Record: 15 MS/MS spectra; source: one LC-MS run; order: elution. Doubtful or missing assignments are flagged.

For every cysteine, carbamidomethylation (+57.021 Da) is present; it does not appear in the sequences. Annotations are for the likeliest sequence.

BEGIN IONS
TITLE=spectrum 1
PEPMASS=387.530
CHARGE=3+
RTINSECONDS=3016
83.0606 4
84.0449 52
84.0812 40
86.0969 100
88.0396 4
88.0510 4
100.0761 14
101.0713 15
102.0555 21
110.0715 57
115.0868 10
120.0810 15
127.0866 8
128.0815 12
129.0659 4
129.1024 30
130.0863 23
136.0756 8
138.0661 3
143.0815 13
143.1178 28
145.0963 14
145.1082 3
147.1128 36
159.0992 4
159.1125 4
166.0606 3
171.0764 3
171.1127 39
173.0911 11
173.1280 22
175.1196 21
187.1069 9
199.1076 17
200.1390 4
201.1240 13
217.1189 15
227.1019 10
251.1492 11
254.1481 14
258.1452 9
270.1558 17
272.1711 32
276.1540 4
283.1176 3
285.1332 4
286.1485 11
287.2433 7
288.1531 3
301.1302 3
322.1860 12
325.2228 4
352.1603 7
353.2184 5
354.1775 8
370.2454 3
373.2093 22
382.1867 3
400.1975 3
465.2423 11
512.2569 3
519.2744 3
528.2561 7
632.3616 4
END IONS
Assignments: 147.1128 y(1) +K; 276.1540 y(2) +E; 373.2093 y(3) +P; 187.1069 y(3)²⁺; 301.1302 b(2) +H[Oxidation]F; 400.1975 b(3) +V; 528.2561 b(4) +Q; 129.1024 y(1)-H2O; 130.0863 y(1)-NH3; 258.1452 y(2)-H2O; 283.1176 b(2)-H2O; 382.1867 b(3)-H2O; 84.0449 E-H2O immonium; 84.0812 K-NH3 immonium; 86.0969 L/I immonium; 101.0713 Q immonium; 102.0555 E immonium; 110.0715 H immonium; 120.0810 F immonium
Best hit: H[Oxidation]FVQM[Oxidation]LPEK
Estimated confidence: low, 60%

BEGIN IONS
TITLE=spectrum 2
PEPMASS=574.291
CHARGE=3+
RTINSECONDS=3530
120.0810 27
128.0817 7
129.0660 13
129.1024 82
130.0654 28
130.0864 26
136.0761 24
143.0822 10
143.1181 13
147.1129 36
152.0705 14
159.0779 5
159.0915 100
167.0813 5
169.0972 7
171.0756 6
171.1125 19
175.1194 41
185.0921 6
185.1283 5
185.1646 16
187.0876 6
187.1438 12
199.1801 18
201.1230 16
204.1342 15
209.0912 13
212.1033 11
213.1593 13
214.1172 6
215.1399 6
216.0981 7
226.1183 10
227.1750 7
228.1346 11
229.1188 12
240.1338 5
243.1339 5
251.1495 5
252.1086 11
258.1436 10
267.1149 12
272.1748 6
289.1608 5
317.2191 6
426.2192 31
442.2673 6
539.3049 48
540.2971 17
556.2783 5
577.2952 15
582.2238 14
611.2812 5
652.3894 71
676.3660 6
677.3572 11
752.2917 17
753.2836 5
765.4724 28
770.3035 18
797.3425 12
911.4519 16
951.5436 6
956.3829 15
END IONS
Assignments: 175.1194 y(1) +R; 289.1608 y(2) +N; 426.2192 y(3) +H; 539.3049 y(4) +I; 652.3894 y(5) +I; 765.4724 y(6) +I; 951.5436 y(7) +W; 252.1086 b(2) +HN; 582.2238 b(5) +NSQ[Deamidated]; 770.3035 b(7) +ST; 956.3829 b(8) +W; 752.2917 b(7)-H2O; 753.2836 b(7)-NH3; 159.0915 W immonium
Best hit: HNNSQ[Deamidated]STWIIIHNR
Estimated confidence: low, 50%
Next best: HNN[Deamidated]SQSTWIIIHNR - low, 40%; HN[Deamidated]NSQSTWIIIHNR - very low, 5%
The doubt is over which residue is modified.

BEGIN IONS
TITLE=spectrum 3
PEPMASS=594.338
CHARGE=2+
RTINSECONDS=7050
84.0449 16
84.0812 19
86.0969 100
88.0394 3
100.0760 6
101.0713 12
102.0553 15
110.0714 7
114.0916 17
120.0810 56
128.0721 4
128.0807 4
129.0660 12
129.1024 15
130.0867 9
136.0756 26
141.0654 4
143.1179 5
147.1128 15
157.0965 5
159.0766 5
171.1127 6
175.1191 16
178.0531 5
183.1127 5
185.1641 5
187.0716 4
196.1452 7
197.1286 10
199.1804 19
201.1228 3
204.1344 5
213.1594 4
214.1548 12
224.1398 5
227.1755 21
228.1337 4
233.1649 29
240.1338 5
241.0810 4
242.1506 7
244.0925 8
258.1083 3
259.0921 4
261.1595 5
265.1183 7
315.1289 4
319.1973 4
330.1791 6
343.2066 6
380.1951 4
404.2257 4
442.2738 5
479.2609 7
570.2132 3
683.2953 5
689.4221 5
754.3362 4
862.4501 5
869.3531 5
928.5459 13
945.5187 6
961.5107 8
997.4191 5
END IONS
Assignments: none made
Best hit: unidentified

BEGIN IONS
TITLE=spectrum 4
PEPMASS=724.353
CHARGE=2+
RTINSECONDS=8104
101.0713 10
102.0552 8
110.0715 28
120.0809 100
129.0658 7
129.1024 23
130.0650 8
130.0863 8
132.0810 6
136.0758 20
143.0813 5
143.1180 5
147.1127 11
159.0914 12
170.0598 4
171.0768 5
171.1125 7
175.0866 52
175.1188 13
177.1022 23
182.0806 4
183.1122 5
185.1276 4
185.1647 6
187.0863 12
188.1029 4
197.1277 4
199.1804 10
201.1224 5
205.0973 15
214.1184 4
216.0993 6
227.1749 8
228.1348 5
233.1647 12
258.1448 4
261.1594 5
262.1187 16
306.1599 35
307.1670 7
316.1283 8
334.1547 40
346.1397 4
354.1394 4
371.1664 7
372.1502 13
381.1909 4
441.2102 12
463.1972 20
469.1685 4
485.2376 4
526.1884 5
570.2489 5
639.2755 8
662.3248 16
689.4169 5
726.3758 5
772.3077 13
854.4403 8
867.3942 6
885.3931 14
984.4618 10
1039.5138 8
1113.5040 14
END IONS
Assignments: 372.1502 y(3) +HSQ[Deamidated]; 485.2376 y(4) +I; 726.3758 y(7) +GAL; 854.4403 y(9) +GA; 1039.5138 y(11) +GQ; 205.0973 b(2) +GF; 262.1187 b(3) +G; 354.1394 y(3)-H2O; 187.0863 b(2)-H2O; 177.1022 a(2); 101.0713 Q immonium; 110.0715 H immonium; 120.0809 F immonium
Best hit: GFGFGQGAGALIHSQ[Deamidated]
Estimated confidence: moderate, 80%

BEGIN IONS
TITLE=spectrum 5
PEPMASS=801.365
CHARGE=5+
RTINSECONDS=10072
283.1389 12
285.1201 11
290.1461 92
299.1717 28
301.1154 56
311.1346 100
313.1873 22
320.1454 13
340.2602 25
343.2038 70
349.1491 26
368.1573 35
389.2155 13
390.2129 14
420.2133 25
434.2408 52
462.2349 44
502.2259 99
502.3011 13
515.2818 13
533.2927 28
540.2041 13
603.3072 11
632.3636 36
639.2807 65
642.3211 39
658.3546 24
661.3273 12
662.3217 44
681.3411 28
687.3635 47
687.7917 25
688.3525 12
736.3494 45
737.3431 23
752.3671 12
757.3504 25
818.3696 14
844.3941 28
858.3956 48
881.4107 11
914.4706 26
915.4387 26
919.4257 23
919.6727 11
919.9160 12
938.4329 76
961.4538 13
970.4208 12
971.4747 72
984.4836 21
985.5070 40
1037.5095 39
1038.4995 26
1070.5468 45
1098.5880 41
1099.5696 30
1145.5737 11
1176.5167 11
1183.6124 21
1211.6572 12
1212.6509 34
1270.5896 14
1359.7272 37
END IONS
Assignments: 290.1461 y(2) +DR; 502.2259 y(4) +PD; 639.2807 y(5) +H; 320.1454 y(5)²⁺; 752.3671 y(6) +L; 881.4107 y(7) +E; 938.4329 y(8) +G; 1037.5095 y(9) +V; 462.2349 y(12)³⁺ +SFI; 681.3411 y(18)³⁺; 961.4538 y(26)³⁺; 311.1346 b(3)-H2O; 368.1573 b(4)-H2O; 540.2041 b(6)-H2O; 301.1154 int. AGGD
Best hit: EQAGGDATENFEDVGHSTDARTLSESFIVGELHPDDR picked at isotope +1
Estimated confidence: moderate, 65%
Next best: EQAGGDATEN[Deamidated]FEDVGHSTDARTLSESFIVGELHPDDR - very low, 25%
The 1 Da shift has two readings: isotope or deamidation.

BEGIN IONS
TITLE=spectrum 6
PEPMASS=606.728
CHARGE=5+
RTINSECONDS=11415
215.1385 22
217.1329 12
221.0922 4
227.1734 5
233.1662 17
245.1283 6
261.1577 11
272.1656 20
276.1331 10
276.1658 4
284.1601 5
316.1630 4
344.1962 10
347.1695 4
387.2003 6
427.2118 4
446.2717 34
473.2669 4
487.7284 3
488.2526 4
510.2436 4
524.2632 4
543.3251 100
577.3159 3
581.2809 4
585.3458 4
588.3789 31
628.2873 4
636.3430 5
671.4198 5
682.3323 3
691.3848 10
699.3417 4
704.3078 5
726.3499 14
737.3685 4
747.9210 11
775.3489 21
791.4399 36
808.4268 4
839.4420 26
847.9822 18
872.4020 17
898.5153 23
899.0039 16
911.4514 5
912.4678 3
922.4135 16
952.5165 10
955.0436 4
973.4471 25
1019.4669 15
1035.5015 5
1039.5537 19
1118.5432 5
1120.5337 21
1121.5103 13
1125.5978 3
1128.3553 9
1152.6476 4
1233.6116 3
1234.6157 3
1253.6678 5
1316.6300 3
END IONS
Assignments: 276.1658 y(2) +TR; 446.2717 y(4) +GI; 543.3251 y(5) +P; 272.1656 y(5)²⁺; 671.4198 y(6) +K; 691.3848 y(11)²⁺; 747.9210 y(12)²⁺ +I; 791.4399 y(13)²⁺ +S; 847.9822 y(14)²⁺ +L; 898.5153 y(15)²⁺ +T; 955.0436 y(16)²⁺ +L; 488.2526 b(5); 682.3323 b(7) +HG; 973.4471 b(10) +YGA; 1120.5337 b(11) +F; 1233.6116 b(12) +L; 1316.6300 b(13)-H2O; 215.1385 int. LT; 217.1329 int. PF-CO; 221.0922 int. GY; 227.1734 int. IL; 233.1662 int. FL-CO; 245.1283 int. PF; 261.1577 int. FL; 276.1331 int. GAF; 316.1630 int. PFA; 387.2003 int. PFAA; 427.2118 int. FAAH; 524.2632 int. PFAAH; 581.2809 int. PFAAHG; 1234.6157 b(12)+i
Best hit: TPFAAHGYGAFLTLSILDRYYKPGITR picked at isotope +1
Estimated confidence: very high, 99%

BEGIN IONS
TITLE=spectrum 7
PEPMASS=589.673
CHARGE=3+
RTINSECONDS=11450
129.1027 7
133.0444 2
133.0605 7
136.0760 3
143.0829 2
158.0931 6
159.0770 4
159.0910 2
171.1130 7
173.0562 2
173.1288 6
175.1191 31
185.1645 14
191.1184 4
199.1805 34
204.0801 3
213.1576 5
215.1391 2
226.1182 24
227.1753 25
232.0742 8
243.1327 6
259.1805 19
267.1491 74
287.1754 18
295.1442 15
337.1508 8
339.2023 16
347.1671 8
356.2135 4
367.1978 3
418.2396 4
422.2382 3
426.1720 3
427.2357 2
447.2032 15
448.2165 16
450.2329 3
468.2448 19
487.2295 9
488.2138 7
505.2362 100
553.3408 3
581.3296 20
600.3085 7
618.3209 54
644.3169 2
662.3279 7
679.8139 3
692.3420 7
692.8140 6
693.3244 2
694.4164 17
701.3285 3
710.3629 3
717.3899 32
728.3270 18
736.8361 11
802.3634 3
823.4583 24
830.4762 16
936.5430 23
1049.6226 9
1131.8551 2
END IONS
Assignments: 175.1191 y(1) +R; 347.1671 y(3) +GD; 448.2165 y(4) +T; 505.2362 y(5) +G; 618.3209 y(6) +L; 717.3899 y(7) +V; 830.4762 y(8) +L; 227.1753 b(2) +LL; 356.2135 b(3) +E; 581.3296 b(5) +PQ; 694.4164 b(6) +I; 823.4583 b(7) +E; 936.5430 b(8) +I; 1049.6226 b(9) +L; 158.0931 y(1)-NH3; 487.2295 y(5)-H2O; 488.2138 y(5)-NH3; 600.3085 y(6)-H2O; 199.1805 a(2); 159.0770 int. GT; 171.1130 int. LG; 173.0562 int. GD; 215.1391 int. LE-CO; 226.1182 int. PQ; 243.1327 int. LE; 339.2023 int. PQI; 468.2448 int. LEPQ
Best hit: LLEPQIEILVLGTGDR picked at isotope +1
Estimated confidence: very high, 99%

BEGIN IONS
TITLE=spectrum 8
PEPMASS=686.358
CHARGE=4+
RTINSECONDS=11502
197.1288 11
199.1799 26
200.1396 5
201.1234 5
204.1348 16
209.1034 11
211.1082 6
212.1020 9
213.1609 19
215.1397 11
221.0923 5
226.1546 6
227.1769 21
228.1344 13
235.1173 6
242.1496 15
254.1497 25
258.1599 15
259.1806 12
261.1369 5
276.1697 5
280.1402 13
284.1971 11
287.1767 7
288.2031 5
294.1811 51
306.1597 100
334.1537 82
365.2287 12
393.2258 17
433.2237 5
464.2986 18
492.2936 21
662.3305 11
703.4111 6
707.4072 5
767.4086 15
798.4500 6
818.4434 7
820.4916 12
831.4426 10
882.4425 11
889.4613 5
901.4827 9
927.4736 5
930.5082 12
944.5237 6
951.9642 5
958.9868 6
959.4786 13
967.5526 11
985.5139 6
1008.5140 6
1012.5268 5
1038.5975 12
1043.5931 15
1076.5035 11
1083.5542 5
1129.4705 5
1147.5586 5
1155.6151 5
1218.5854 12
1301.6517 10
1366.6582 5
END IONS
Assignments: 294.1811 y(2) +FK; 197.1288 y(3)²⁺ +V; 767.4086 y(7); 882.4425 y(8) +D; 1076.5035 y(10) +GH; 1147.5586 y(11) +A; 1218.5854 y(12) +A; 958.9868 y(18)²⁺; 334.1537 b(2) +FW; 433.2237 b(3) +V; 276.1697 y(2)-H2O; 703.4111 y(7)-CH4SO; 818.4434 y(8)-CH4SO; 1012.5268 y(10)-CH4SO; 1083.5542 y(11)-CH4SO; 306.1597 a(2); 280.1402 int. AAH; 284.1971 int. VLA; 393.2258 int. LAAH
Best hit: FWVLAAHPNLNLFAAGHDGGM[Oxidation]LVFK picked at isotope +1
Estimated confidence: moderate, 80%
Next best: FWVLAAHPNLN[Deamidated]LFAAGHDGGM[Oxidation]LVFK - very low, 5%
The 1 Da shift has two readings: isotope or deamidation.

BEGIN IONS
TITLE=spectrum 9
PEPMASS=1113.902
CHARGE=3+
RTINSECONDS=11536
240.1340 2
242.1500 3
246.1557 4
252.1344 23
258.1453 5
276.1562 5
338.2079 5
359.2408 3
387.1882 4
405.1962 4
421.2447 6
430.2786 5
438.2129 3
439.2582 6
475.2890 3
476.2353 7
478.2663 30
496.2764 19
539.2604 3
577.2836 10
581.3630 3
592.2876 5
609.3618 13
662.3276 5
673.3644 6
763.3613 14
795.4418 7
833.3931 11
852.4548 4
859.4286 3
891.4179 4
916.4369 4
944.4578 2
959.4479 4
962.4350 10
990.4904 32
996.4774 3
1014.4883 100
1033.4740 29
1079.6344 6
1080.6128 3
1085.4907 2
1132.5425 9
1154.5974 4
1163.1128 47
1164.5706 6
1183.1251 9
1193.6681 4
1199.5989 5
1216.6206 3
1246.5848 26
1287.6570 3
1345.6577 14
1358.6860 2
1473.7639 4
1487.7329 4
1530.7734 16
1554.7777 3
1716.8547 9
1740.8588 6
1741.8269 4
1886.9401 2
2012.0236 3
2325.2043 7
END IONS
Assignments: 246.1557 y(2) +AR; 359.2408 y(3) +L; 430.2786 y(4) +A; 673.3644 y(7) +GGE; 833.3931 y(8) +C; 962.4350 y(9) +E; 1033.4740 y(10) +A; 1132.5425 y(11) +V; 1246.5848 y(12) +N; 1345.6577 y(13) +V; 1473.7639 y(14) +K; 1530.7734 y(15) +G; 1716.8547 y(16) +W; 1886.9401 y(18) +GL; 2325.2043 y(22)-NH3; 1163.1128 y(22)-NH3²⁺; 387.1882 int. EEK
Best hit: [Delta:H(2)C(2)]-VQWTAEEKQLITGLWGKVNVAECGGEALAR
Estimated confidence: very low, 30%

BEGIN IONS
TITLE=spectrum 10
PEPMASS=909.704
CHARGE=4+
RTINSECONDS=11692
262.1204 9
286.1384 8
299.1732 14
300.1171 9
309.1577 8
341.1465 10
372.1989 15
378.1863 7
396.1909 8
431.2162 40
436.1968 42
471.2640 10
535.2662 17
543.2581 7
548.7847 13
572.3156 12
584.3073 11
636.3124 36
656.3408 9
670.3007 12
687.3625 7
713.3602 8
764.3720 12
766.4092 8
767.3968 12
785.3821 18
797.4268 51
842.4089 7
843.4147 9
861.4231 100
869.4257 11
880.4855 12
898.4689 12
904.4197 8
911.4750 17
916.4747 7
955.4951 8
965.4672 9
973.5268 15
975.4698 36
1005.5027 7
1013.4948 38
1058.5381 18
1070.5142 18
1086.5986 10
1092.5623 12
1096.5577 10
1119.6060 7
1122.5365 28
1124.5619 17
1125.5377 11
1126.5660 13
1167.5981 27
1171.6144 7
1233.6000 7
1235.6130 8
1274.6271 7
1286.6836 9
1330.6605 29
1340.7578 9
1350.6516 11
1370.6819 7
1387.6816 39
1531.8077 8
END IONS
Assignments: 436.1968 y(4); 535.2662 y(5) +V; 636.3124 y(6) +T; 764.3720 y(7) +Q; 861.4231 y(8) +P; 431.2162 y(8)²⁺; 975.4698 y(9) +N; 1122.5365 y(10) +F; 1235.6130 y(11) +I; 1350.6516 y(12) +D; 1124.5619 y(20)²⁺; 299.1732 b(3) +LNA; 767.3968 b(7); 880.4855 b(8) +L; 1096.5577 b(10) +TD; 548.7847 b(10)²⁺; 1167.5981 b(11) +A; 584.3073 b(11)²⁺; 1330.6605 b(12) +Y; 1387.6816 b(13) +G; 965.4672 b(18)²⁺; 372.1989 y(4)-CH4SO; 471.2640 y(5)-CH4SO; 572.3156 y(6)-CH4SO; 797.4268 y(8)-CH4SO; 843.4147 y(8)-H2O; 1058.5381 y(10)-CH4SO; 1171.6144 y(11)-CH4SO; 1092.5623 y(20)-CH4SO²⁺; 1013.4948 b(19)-NH3²⁺; 262.1204 int. NF; 341.1465 int. PQD; 543.2581 int. PPSNF; 656.3408 int. PPSNFL; 670.3007 int. PQDLTD
Best hit: LNAKPQDLTDAYGPPSNFLEIDIFNPQTVGM[Oxidation]GR picked at isotope +1
Estimated confidence: very high, 99%

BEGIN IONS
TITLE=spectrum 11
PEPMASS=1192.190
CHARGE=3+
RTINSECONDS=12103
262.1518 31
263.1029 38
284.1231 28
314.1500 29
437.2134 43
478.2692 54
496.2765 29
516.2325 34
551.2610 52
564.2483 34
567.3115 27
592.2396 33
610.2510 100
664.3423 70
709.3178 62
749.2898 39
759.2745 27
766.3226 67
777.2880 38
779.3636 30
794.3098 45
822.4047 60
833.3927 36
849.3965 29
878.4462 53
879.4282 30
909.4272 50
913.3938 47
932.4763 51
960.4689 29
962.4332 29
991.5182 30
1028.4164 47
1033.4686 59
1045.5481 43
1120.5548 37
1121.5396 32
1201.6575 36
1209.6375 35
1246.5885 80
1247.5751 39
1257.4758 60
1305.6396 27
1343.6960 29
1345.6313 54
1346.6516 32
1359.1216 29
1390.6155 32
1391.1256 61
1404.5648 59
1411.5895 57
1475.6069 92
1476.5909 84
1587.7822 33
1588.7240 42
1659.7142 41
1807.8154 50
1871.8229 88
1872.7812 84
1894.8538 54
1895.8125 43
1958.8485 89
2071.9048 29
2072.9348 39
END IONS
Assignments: 516.2325 y(4); 766.3226 y(6) +SY; 913.3938 y(7) +F; 1028.4164 y(8) +D; 1257.4758 y(10) +ND; 1404.5648 y(11) +F; 1475.6069 y(12) +A; 1659.7142 y(14) +AI; 1871.8229 y(16) +PD; 1958.8485 y(17) +S; 2071.9048 y(18) +I; 1390.6155 y(24)²⁺; 263.1029 b(2) +FD; 794.3098 b(7); 749.2898 y(6)-NH3; 849.3965 y(7)-CH4SO; 1411.5895 y(12)-CH4SO; 777.2880 b(7)-NH3; 284.1231 int. PDA; 610.2510 int. PSFYD; 709.3178 int. PSFYDV; 1391.1256 y(24)²⁺+i
Best hit: FDSNSGWPSFYDVISPDAIAFNDDFSYGM[Oxidation]HR picked at isotope +1
Estimated confidence: high, 85%
Next best: FDSNSGWPSFYDVISPDAIAFNDDFSYGMH[Oxidation]R picked at isotope +1 - very low, 5%
The doubt is over which residue is modified.

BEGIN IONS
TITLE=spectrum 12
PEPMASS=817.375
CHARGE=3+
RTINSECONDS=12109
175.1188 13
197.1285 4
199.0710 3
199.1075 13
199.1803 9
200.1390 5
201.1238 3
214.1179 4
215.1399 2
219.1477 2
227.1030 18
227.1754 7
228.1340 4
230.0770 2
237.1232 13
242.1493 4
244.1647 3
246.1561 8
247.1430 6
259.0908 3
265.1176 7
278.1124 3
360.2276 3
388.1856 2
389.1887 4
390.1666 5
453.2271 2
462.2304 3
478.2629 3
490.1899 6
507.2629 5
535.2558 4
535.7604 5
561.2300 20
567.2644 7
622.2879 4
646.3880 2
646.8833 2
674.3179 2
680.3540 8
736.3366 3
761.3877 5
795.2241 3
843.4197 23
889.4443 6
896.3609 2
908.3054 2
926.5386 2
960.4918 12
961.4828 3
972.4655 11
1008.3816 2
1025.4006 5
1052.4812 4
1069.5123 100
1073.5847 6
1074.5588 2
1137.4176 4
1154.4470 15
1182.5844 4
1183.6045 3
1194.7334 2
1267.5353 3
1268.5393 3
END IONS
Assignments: 175.1188 y(1) +R; 453.2271 y(3) +FM; 567.2644 y(4) +N; 680.3540 y(5) +L; 843.4197 y(6) +Y; 972.4655 y(7) +E; 1069.5123 y(8) +P; 535.2558 y(8)²⁺; 1182.5844 y(9) +I; 247.1430 b(2) +VF; 360.2276 b(3) +I; 507.2629 b(4) +M[Oxidation]; 622.2879 b(5) +D; 736.3366 b(6) +N; 896.3609 b(7) +C; 1025.4006 b(8) +E; 1154.4470 b(9) +E; 1267.5353 b(10) +L; 1052.4812 y(8)-NH3; 1008.3816 b(8)-NH3; 1137.4176 b(9)-NH3; 219.1477 a(2); 199.1075 int. PE-CO; 199.1803 int. LI-CO; 200.1390 int. LN-CO; 227.1030 int. PE; 227.1754 int. LI; 228.1340 int. LN; 230.0770 int. DN; 259.0908 int. EE; 390.1666 int. PEY; 535.7604 y(8)²⁺+i; 1268.5393 b(10)+i
Best hit: VFIM[Oxidation]DNCEELIPEYLNFMR picked at isotope +1
Estimated confidence: very high, 99%

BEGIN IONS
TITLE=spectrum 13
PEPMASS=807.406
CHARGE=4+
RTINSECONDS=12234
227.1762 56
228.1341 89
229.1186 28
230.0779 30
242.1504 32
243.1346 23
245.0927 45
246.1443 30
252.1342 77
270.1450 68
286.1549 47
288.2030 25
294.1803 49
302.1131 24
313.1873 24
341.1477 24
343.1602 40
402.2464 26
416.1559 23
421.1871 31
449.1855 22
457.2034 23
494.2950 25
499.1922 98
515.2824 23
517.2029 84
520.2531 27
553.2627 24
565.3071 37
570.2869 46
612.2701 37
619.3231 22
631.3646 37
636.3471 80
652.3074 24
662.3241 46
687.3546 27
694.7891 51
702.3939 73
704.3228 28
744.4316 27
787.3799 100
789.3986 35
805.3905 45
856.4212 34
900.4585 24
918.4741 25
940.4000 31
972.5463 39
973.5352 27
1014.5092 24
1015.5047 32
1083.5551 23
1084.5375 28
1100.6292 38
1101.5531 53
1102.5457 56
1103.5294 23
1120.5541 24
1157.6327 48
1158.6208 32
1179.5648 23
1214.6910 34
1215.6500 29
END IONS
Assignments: 294.1803 y(2) +FK; 494.2950 y(4) +TV; 631.3646 y(5) +H; 744.4316 y(6) +L; 972.5463 y(8) +DL; 1100.6292 y(9) +Q; 1157.6327 y(10) +G; 270.1450 b(3) +TPA; 704.3228 b(7); 918.4741 b(9) +TL; 252.1342 b(3)-H2O; 900.4585 b(9)-H2O; 242.1504 a(3); 341.1477 int. PAGD
Best hit: TPAGDYVTLEEGKGDLEEYGQDLLHTVFK picked at isotope +2
Estimated confidence: high, 90%

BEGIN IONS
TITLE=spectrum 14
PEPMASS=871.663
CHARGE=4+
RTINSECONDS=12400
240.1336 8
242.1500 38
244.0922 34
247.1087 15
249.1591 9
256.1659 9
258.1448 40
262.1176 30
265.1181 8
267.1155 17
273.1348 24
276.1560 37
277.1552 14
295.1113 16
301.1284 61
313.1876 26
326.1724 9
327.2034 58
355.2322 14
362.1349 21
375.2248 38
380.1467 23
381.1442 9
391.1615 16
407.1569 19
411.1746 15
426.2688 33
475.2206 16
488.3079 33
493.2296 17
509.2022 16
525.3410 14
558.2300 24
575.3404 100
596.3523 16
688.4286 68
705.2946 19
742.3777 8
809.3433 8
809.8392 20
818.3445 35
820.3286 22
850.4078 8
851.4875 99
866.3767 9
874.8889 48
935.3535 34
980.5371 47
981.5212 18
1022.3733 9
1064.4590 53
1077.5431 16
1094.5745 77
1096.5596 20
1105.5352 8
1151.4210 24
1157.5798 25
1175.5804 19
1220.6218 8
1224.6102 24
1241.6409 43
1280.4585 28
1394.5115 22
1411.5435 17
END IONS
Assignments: 276.1560 y(2) +EK; 375.2248 y(3) +V; 488.3079 y(4) +L; 575.3404 y(5) +S; 688.4286 y(6) +I; 851.4875 y(7) +Y; 980.5371 y(8) +E; 1094.5745 y(9) +N; 1241.6409 y(10) +F; 301.1284 b(2) +HY; 558.2300 b(4) +QE; 705.2946 b(5) +F; 820.3286 b(6) +D; 935.3535 b(7) +D; 1022.3733 b(8) +S; 1151.4210 b(9) +E; 1280.4585 b(10) +E; 1394.5115 b(11) +N; 818.3445 b(13)²⁺ +KL; 874.8889 b(14)²⁺ +I; 1064.4590 b(17)²⁺ +YTD; 258.1448 y(2)-H2O; 1077.5431 y(9)-NH3; 1224.6102 y(10)-NH3; 1157.5798 y(19)-NH3²⁺; 411.1746 b(3)-H2O; 809.3433 b(13)-H2O²⁺; 809.8392 b(13)-NH3²⁺; 866.3767 b(14)-NH3²⁺; 273.1348 a(2); 244.0922 int. EN; 247.1087 int. YT-H2O; 249.1591 int. IY-CO; 262.1176 int. FN; 265.1181 int. YT; 277.1552 int. IY; 362.1349 int. YTD-H2O; 380.1467 int. YTD; 391.1615 int. FNE; 407.1569 int. NEY; 493.2296 int. IYTD
Best hit: HYQEFDDSEENKLIYTDIFNEYISLVEK picked at isotope +2
Estimated confidence: very high, 99%

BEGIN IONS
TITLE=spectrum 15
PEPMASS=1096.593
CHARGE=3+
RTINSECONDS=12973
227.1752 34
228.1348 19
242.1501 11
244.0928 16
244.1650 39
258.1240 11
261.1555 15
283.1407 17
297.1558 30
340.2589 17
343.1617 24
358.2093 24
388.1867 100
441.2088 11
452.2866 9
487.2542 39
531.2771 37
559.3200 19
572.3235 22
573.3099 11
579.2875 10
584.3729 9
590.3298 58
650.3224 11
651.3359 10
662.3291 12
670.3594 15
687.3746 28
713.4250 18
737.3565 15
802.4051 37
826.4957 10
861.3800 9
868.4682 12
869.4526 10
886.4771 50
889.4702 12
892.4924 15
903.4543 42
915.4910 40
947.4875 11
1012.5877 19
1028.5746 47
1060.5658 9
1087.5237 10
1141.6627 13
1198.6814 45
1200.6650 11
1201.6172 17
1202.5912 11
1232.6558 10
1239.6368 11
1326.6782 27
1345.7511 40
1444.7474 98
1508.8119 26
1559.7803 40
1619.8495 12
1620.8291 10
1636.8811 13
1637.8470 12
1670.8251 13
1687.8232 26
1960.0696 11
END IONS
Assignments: 261.1555 y(2) +NK; 559.3200 y(5) +GQL; 802.4051 y(7) +DQ; 915.4910 y(8) +L; 1028.5746 y(9) +L; 1141.6627 y(10) +I; 1198.6814 y(11) +G; 1345.7511 y(12) +F; 1508.8119 y(13) +Y; 1636.8811 y(14) +Q; 1960.0696 y(17) +PLL; 590.3298 b(5); 687.3746 b(6) +P; 886.4771 b(8) +AQ; 1239.6368 b(12); 1326.6782 b(13) +S; 1619.8495 y(14)-NH3; 572.3235 b(5)-H2O; 573.3099 b(5)-NH3; 670.3594 b(6)-NH3; 868.4682 b(8)-H2O; 869.4526 b(8)-NH3; 283.1407 int. QPG; 297.1558 int. PAQ; 340.2589 int. ILL; 441.2088 int. PGQAS; 452.2866 int. PLLQ; 579.2875 int. PAQPGQ
Best hit: KFQSVPAQPGQASPLLQYFGILLDQGQLNK picked at isotope +2
Estimated confidence: very high, 98%

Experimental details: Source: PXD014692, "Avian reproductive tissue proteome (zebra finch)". The sample was taken from Taeniopygia guttata. Conditions of this sample: run type: fraction series; extract: RIPA buffer protein extract, SDS-PAGE in-gel tryptic digest. Proteins were proteolysed with trypsin. Data were collected with HCD fragmentation on Q Exactive.